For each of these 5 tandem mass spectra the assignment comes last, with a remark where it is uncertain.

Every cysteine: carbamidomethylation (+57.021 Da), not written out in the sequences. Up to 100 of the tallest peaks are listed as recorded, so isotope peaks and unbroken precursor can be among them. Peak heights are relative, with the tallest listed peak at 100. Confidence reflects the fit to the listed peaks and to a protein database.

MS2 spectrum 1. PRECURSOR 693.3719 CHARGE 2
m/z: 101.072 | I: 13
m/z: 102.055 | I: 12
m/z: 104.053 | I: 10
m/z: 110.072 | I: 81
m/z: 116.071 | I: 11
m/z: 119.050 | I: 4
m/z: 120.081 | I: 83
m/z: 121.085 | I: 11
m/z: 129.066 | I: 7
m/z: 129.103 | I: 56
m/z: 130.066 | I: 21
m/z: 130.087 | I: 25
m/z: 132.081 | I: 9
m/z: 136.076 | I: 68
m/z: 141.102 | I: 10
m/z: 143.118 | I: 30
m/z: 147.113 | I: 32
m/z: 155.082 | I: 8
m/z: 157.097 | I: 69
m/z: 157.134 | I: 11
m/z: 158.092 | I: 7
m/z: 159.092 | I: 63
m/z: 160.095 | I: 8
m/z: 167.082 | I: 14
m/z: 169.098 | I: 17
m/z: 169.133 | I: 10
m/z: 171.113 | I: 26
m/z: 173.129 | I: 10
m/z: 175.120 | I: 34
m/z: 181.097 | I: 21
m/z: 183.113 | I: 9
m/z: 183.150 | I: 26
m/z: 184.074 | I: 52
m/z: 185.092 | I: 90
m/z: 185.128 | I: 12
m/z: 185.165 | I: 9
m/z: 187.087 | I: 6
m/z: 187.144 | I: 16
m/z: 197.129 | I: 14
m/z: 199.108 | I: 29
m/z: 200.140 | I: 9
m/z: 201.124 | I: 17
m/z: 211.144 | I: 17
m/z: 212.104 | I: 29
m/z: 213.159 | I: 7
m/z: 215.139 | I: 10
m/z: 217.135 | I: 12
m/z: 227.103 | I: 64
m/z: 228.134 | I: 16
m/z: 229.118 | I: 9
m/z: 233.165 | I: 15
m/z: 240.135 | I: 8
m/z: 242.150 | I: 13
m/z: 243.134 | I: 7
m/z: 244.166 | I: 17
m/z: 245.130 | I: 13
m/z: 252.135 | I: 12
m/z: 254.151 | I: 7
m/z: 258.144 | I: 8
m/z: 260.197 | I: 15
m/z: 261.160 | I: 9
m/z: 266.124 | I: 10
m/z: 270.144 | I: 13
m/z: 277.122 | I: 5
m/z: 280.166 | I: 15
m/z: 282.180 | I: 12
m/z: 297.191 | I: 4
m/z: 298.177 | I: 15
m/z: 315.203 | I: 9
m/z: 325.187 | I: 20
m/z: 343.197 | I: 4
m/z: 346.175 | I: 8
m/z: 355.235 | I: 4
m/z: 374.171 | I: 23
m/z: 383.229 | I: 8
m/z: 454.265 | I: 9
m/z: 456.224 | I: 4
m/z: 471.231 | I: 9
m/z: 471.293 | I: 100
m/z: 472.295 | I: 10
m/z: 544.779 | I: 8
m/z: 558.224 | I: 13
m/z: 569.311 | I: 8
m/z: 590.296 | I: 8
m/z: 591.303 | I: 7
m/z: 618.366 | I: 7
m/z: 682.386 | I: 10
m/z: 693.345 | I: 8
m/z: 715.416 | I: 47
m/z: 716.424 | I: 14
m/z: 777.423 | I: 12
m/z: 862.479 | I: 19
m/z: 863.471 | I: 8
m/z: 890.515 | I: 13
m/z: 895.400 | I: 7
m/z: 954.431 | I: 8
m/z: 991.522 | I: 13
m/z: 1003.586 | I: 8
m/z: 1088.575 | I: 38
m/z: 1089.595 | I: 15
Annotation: -
Candidates, best first: unassigned

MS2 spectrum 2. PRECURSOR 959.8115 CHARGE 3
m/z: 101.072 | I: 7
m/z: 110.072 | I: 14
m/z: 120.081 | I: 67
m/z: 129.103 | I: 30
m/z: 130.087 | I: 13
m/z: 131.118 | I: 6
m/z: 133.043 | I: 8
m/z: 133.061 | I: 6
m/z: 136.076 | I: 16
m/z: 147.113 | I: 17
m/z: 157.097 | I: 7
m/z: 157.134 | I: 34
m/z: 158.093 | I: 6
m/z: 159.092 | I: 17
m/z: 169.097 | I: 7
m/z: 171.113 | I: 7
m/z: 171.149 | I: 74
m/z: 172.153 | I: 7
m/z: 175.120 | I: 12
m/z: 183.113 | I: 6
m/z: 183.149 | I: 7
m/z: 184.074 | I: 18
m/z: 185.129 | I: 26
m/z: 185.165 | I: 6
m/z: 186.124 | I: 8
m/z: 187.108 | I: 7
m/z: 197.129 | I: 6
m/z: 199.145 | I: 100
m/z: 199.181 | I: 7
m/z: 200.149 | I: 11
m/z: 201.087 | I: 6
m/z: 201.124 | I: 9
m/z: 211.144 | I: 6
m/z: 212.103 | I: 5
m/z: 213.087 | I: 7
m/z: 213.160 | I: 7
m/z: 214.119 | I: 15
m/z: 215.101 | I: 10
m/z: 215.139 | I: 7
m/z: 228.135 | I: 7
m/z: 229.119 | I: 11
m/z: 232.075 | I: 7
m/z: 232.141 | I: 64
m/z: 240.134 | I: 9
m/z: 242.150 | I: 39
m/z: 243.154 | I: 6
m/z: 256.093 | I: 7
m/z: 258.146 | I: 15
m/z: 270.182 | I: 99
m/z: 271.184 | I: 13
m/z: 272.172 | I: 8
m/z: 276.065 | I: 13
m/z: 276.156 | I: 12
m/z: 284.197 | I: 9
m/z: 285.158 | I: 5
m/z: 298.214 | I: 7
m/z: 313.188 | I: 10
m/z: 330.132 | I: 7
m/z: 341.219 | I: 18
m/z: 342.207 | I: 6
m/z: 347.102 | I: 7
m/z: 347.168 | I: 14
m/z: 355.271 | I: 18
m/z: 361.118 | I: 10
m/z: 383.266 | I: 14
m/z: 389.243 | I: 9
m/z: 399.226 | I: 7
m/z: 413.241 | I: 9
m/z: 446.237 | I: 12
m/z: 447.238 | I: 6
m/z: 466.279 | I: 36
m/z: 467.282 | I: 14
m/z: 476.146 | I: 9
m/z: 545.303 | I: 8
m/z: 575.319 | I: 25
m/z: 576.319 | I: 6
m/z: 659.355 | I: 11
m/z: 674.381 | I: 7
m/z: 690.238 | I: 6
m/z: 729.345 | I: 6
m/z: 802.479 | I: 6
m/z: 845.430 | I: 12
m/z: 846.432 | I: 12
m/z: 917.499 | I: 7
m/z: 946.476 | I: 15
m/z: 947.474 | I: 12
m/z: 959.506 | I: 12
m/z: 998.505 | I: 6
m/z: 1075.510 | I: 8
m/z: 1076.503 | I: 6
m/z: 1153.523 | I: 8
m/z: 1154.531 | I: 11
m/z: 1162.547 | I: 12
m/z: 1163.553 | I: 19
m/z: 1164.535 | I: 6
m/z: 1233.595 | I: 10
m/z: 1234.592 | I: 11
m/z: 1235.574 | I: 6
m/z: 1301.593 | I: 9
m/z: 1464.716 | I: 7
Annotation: 147.11 is y1, 276.16 is y2, 389.24 is y3, 575.32 is y4, 674.38 is y5, 802.48 is y6, 917.50 is y7, 1464.72 is y12, 199.15 is b2, 270.18 is b3, 383.27 is b4, 129.10 is y1-18, 130.09 is y1-17, 258.15 is y2-18, 1075.51 is y18-18^2, 171.15 is a2, 355.27 is a4, 284.20 is VAI internal, 298.21 is AII internal, 330.13 is DVD internal, 347.10 is DCA internal, 361.12 is CAE internal, 413.24 is AIID internal, 476.15 is DCAE internal, 120.08 is imm. F, 133.04 is imm. C(cam), 159.09 is imm. W, 172.15 is a2 iso1, 200.15 is b2 iso1, 271.18 is b3 iso1, 576.32 is y4 iso1
Candidates, best first: {"VVAIIDVDCAELN(deam)GFDEVDKVWLEK": "low", "VVAIIDVDCAELNGFDEVDKVWLEK picked at isotope +1": "very low"}

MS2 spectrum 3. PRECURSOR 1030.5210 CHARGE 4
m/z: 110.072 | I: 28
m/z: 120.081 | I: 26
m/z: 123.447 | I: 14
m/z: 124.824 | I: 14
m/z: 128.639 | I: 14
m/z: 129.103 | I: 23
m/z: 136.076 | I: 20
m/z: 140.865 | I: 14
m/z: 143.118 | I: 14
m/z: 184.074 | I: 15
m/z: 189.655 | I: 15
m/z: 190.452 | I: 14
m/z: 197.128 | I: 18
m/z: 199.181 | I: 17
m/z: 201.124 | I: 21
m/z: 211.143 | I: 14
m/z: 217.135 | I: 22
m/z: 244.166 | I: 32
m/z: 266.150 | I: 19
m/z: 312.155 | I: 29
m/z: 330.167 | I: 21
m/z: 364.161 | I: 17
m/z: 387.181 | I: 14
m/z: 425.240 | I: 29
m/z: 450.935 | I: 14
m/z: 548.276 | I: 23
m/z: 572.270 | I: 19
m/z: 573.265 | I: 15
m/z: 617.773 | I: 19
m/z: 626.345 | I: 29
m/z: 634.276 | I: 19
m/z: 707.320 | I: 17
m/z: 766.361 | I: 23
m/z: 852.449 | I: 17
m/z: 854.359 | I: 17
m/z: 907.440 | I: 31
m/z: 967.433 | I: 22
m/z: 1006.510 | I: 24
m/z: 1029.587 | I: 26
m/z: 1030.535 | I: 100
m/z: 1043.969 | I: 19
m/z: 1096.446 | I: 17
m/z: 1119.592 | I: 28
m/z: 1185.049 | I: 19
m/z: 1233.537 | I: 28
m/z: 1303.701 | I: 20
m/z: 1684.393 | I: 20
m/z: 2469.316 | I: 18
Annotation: 244.17 is y2, 634.28 is y5, 854.36 is y7, 967.43 is y8, 1233.54 is y10, 766.36 is y13^2, 330.17 is b3, 312.16 is b3-18, 425.24 is b4-18, 572.27 is b5-18, 364.16 is PEH internal, 548.28 is PEHAL internal, 110.07 is imm. H, 136.08 is imm. Y
Candidates, best first: {"ESLIM(ox)SLSLLPEHALVGLITYGTMAQVHEIGYTECPK picked at isotope +2": "low", "ESLIMSLSLLPEHALVGLITYGTM(ox)AQVHEIGYTECPK picked at isotope +2": "very low", "ESLIM(ox)SLSLLPEHALVGLITYGTMAQ(deam)VHEIGYTECPK picked at isotope +1": "very low"}

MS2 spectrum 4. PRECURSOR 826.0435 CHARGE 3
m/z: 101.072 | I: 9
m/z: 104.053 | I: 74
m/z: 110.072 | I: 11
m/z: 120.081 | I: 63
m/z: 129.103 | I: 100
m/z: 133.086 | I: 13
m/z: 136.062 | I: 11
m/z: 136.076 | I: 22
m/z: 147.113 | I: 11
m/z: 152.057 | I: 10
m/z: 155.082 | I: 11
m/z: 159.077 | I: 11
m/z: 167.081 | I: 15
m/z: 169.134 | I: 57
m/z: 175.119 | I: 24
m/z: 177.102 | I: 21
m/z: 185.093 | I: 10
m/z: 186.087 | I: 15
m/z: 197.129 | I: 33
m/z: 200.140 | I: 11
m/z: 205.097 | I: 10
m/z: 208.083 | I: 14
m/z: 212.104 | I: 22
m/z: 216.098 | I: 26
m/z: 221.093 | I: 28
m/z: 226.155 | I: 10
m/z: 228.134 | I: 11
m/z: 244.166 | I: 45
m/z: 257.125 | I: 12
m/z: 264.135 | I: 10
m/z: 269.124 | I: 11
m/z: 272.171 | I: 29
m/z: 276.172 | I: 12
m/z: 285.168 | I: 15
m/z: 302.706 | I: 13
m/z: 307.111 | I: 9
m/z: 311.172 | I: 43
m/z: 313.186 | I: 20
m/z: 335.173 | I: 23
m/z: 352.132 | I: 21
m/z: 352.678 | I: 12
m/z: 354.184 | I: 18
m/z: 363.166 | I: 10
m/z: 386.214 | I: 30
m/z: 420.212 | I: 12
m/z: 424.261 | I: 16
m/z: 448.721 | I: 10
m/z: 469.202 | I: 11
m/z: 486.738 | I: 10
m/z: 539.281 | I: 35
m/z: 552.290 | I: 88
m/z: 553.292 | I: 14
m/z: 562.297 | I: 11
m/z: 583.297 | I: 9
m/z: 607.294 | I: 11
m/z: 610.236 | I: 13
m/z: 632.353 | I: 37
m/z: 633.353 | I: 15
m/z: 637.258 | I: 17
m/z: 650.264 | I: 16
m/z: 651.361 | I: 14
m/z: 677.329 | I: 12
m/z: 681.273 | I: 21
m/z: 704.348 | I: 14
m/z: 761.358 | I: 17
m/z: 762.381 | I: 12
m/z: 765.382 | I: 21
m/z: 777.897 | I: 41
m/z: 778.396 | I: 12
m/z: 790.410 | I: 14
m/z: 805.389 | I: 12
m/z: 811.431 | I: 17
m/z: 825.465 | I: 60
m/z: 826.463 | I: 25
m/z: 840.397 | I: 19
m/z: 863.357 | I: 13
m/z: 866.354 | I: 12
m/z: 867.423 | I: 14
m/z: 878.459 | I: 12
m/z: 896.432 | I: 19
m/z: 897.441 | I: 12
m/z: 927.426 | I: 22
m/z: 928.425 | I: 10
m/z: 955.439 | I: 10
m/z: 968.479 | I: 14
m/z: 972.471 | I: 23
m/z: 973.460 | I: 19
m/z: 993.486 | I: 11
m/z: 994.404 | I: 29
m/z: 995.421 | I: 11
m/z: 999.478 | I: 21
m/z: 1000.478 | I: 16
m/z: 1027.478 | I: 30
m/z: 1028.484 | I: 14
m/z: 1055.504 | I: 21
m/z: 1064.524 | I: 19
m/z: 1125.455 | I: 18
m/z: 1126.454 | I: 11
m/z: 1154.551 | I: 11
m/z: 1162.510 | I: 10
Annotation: 147.11 is y1, 244.17 is y2, 840.40 is y8, 927.43 is y9, 1154.55 is y11, 805.39 is y16^2, 285.17 is b2, 610.24 is b5, 681.27 is b6, 866.35 is b8, 469.20 is b9^2, 994.40 is b10, 1125.46 is b11, 129.10 is y1-18, 226.16 is y2-18, 313.19 is y3-98, 761.36 is y15-17^2, 583.30 is b6-98, 420.21 is b9-98^2, 896.43 is b10-98, 448.72 is b10-98^2, 1027.48 is b11-98, 973.46 is b20-18^2, 216.10 is GTG internal, 257.13 is AGQ internal, 311.17 is PVN internal, 101.07 is imm. Q, 104.05 is imm. M, 897.44 is b10-98 iso1, 928.43 is y9 iso1, 1028.48 is b11-98 iso1, 1126.45 is b11 iso1
Candidates, best first: {"RQS(ph)SAAGQAGMPVNLSGTGLTS(ph)PK picked at isotope +1": "moderate", "RQSS(ph)AAGQAGMPVNLSGTGLTS(ph)PK picked at isotope +1": "very low"}

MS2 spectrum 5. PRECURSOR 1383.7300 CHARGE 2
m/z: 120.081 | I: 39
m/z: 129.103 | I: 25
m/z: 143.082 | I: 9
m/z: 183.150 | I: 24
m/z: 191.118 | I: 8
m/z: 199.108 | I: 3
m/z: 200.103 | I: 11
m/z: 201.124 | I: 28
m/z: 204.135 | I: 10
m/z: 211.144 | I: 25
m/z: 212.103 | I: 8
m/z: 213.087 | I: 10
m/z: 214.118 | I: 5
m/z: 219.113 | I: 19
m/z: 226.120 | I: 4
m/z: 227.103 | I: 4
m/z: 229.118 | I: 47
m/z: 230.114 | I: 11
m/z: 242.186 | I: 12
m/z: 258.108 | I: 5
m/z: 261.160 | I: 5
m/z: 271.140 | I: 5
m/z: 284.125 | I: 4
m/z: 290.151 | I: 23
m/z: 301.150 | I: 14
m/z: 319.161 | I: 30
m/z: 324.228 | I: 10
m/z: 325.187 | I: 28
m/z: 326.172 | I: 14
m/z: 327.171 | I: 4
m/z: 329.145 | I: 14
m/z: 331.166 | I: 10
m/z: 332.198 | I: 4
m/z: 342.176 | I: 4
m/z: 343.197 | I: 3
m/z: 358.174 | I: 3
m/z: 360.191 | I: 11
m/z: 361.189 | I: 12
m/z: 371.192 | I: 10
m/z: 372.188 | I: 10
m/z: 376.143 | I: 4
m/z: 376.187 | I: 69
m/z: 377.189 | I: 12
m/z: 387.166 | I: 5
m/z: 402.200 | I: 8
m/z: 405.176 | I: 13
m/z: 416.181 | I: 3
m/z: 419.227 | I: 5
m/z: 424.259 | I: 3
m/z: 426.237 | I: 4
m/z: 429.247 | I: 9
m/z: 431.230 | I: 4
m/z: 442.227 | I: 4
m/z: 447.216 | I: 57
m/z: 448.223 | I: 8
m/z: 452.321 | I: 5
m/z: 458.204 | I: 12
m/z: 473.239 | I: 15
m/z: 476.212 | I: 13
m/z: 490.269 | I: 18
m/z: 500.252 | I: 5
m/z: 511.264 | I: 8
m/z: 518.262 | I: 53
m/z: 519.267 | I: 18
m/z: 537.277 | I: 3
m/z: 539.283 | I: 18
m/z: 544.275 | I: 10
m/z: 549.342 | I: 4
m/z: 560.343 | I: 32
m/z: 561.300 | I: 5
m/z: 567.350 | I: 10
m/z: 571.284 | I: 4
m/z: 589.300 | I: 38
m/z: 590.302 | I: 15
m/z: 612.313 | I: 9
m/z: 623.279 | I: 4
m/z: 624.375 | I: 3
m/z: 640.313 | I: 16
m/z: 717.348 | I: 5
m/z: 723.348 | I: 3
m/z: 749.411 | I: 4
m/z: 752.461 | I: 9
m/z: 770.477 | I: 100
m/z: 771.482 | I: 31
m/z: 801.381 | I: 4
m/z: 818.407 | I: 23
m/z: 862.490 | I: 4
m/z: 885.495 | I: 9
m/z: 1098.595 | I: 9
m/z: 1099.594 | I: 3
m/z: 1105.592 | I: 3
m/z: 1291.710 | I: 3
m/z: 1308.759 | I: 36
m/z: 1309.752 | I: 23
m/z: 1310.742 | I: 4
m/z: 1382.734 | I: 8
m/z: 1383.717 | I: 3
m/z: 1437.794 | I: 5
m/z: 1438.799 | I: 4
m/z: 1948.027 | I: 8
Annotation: 204.14 is y2, 319.16 is y3, 560.34 is y5, 770.48 is y7, 885.50 is y8, 1098.60 is y10, 1308.76 is y12, 1437.79 is y13, 1948.03 is y17, 229.12 is b2, 376.19 is b3, 447.22 is b4, 518.26 is b5, 589.30 is b6, 717.35 is b7, 818.41 is b8, 129.10 is y1-18, 301.15 is y3-18, 429.25 is y4-18, 752.46 is y7-18, 1291.71 is y12-17, 358.17 is b3-18, 500.25 is b5-18, 571.28 is b6-18, 801.38 is b8-17, 201.12 is a2, 419.23 is a4, 490.27 is a5, 561.30 is a6, 143.08 is AA internal, 183.15 is PI-28 internal, 191.12 is FA-28 internal, 199.11 is TP internal, 200.10 is AQ internal, 211.14 is PI internal, 212.10 is QT-18 internal, 213.09 is DP internal, 214.12 is NV internal, 219.11 is FA internal, 227.10 is EP internal, 230.11 is QT internal, 242.19 is LK internal, 261.16 is IF internal, 271.14 is AAQ internal, 290.15 is FAA internal, 324.23 is PIL internal, 325.19 is PIN internal, 326.17 is DPI internal, 329.15 is NVD internal, 332.20 is IFA internal, 342.18 is AAAQ internal, 361.19 is FAAA internal, 372.19 is AAQT internal, 426.24 is TPIN internal, 442.23 is INVD internal, 452.32 is PILK internal, 511.26 is PINW internal, 539.28 is PINVD internal, 567.35 is PILKD internal, 624.38 is PILKDG internal, 640.31 is PINWE internal, 120.08 is imm. F, 377.19 is b3 iso1, 448.22 is b4 iso1, 519.27 is b5 iso1, 590.30 is b6 iso1, 771.48 is y7 iso1, 1099.59 is y10 iso1, 1309.75 is y12 iso1, 1438.80 is y13 iso1
Candidates, best first: {"DIFAAAQTPINWEPINVDPILKDGK picked at isotope +1": "very high"}
Matched intensity: 86%

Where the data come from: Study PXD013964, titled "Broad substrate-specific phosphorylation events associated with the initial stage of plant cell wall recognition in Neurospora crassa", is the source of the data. Sampled organism(s): Neurospora crassa. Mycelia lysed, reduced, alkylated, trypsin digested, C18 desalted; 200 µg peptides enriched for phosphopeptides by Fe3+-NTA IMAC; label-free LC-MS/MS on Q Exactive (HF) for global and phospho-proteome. Digested with trypsin.